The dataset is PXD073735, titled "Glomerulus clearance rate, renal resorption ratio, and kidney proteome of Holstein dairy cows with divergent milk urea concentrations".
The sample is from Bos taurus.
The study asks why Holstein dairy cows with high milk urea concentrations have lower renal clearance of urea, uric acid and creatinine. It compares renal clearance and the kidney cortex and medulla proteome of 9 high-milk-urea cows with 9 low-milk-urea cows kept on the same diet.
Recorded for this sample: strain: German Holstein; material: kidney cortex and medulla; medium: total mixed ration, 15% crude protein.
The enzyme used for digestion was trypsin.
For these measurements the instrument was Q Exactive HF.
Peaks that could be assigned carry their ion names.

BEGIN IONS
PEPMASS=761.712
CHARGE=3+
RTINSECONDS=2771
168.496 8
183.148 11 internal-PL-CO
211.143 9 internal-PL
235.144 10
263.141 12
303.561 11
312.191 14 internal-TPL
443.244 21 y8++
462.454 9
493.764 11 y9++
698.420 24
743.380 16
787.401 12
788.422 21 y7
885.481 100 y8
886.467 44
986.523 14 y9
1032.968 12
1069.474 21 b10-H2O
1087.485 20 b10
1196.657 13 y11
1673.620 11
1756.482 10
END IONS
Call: GTQADHFTQTPLTPGTEVQVR
Match confidence: tentative
Lower-ranked matches: -